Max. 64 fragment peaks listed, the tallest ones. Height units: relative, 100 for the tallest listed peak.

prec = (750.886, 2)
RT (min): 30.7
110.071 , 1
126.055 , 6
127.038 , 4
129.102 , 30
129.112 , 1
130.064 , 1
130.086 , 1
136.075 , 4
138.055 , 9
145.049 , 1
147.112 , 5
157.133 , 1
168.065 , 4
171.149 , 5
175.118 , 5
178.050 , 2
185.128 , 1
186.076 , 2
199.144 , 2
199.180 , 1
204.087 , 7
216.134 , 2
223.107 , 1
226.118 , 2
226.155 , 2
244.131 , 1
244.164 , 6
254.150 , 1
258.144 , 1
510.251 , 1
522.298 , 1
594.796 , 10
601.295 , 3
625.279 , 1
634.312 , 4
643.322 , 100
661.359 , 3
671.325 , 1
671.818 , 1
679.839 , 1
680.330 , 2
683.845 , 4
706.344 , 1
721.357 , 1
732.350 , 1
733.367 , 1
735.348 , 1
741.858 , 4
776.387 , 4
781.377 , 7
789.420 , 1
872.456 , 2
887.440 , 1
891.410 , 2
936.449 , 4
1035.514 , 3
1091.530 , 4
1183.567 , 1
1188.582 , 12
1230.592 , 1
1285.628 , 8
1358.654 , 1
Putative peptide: SKPPSIDDTQLGSR [near certain]
PTMs: none; Molecular formula: C62H105N19O24; Theoretical neutral mass: 1499.7580 Da; Backbone bonds with an ion: 7 of 13; Source protein: Eukaryotic translation initiation factor 4 gamma 3-like (A0A7M6UG08); Order taken from the database: S1-K2, S5-I6, T9-S13
Peak annotations:
175.118 → y1
661.359 → y6
776.387 → y7
891.410 → y8
1091.530 → y10
1188.582 → y11
594.796 → y11++
1285.628 → y12
643.322 → y12++
216.134 → b2
634.312 → y12-H2O++
226.155 → int KP
258.144 → int LGS
510.251 → int PPSID
625.279 → int PPSIDD
129.112 → imm(R)

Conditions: Organism of origin: Nasonia vitripennis. Proteins were subjected to digestion with trypsin. Mass spectrometer used: Q Exactive HF.